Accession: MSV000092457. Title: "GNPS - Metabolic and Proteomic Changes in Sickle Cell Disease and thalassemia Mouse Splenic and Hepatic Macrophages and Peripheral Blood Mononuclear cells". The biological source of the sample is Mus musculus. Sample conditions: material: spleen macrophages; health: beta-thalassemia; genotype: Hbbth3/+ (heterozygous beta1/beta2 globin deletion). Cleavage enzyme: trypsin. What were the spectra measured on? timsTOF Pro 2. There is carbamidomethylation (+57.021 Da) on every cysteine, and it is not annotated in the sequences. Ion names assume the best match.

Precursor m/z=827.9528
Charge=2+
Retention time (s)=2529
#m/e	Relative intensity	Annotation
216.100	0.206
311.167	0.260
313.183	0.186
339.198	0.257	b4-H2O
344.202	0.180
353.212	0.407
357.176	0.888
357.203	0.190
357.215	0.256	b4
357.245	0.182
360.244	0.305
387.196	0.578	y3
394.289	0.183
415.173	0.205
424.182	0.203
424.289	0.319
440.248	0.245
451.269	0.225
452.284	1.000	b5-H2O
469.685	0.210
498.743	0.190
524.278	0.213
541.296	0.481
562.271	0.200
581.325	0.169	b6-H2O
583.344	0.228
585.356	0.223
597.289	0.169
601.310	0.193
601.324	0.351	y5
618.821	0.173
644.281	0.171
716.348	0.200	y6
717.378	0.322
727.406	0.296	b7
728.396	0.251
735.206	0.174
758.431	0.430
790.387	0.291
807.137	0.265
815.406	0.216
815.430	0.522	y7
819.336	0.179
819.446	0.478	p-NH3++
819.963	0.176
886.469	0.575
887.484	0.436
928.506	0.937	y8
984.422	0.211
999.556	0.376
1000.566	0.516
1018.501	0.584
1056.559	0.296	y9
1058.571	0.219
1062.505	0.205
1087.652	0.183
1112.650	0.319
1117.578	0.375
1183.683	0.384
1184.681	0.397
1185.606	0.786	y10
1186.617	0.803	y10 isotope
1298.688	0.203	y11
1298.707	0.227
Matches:
1. GVVTIEQIVDTLPDR | very high, 99%
Formula: C72H123N19O25; Calculated mass: 1653.8938 Da; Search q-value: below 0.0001; Order not shown by the fragments: G1-T4, T11-L12, P13-R15